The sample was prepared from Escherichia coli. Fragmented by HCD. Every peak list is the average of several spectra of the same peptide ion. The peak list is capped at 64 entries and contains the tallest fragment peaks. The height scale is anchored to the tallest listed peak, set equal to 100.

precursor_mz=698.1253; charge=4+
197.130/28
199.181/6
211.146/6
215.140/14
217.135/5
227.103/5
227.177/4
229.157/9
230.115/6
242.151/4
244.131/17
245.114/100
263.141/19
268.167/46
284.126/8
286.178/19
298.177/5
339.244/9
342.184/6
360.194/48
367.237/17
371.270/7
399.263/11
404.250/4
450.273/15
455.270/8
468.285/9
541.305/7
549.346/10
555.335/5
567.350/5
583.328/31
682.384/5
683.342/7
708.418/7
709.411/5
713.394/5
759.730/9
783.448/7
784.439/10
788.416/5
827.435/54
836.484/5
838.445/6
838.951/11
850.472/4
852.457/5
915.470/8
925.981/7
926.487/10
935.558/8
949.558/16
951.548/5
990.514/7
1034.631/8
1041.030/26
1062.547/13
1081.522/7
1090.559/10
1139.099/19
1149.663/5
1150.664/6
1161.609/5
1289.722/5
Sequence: ITAILPVTEF(+0.98)EEGVKVFMATAHGTVK
Certainty: 99%
Modifications: deamidation on F10 | Molecular formula: C128H205N29O38S | Explained intensity: 28% | Backbone bonds with an ion: 13 of 25 | Order not shown by the fragments: I1-T2, L5-E9, E11-V14, T20-A21, G23-K26
Labelled peaks: 268.167 [b3-H2O], 197.130 [b2-H2O], 286.178 [b3], 244.131 [ATA internal], 215.140 [b2], 1062.547 [y10], 399.263 [b4], 926.487 [y17 2+], 784.439 [y8], 229.157 [y2-NH3], 915.470 [y9], 371.270 [a4], 541.305 [y5], 1161.609 [y11], 713.394 [y7], 852.457 [y16 2+], 298.177 [y6-NH3 2+], 1289.722 [y12], 404.250 [y4]